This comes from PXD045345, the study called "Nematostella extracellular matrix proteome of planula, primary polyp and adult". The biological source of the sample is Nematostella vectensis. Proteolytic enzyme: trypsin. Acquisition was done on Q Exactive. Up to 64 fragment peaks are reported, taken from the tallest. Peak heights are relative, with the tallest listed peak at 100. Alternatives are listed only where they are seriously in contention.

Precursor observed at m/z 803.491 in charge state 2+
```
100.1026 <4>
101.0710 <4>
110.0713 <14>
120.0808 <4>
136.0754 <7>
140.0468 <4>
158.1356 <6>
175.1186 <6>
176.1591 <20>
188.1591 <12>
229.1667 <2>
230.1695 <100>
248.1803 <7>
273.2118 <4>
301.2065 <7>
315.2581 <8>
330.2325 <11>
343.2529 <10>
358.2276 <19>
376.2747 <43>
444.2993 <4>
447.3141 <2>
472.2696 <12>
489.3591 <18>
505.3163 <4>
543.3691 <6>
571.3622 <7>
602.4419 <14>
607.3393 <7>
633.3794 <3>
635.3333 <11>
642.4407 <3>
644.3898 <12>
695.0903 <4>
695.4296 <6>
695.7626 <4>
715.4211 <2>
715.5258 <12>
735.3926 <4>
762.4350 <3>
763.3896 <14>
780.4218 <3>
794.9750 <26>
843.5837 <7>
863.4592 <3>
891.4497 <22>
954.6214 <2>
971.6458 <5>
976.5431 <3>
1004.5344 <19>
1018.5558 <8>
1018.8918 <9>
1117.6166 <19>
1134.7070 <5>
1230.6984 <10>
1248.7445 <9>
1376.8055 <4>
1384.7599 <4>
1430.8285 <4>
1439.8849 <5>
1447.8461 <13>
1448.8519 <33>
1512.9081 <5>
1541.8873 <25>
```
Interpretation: (+229.16)-QNYQQLLLK(+229.16) [firm, 99%]
Modified residues: a TMT 6/10/11-plex tag on the N-terminus and a TMT 6/10/11-plex tag on K9 | Chemical formula: C68[13C]8H126N16[15N]2O19 | Calculated mass: 1604.9656 Da | Intensity explained: 59% | Cleavages seen: 8 of 8 | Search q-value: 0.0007 | Measured neutral mass: 1604.967 Da | Order not fixed by the main ion series: none
Matched peaks:
230.1695 tag ion
376.2747 y1
794.9750 precursor-NH3++
891.4497 b5
1004.5344 b6
1117.6166 b7
358.2276 b1
489.3591 y2
602.4419 y3
763.3896 b4
472.2696 b2
715.5258 y4
635.3333 b3
330.2325 a1
1230.6984 b8
1248.7445 y8
843.5837 y5
136.0754 immonium Y
607.3393 a3
971.6458 y6
1134.7070 y7
101.0710 immonium Q
735.3926 a4
863.4592 a5
976.5431 a6
954.6214 y6-NH3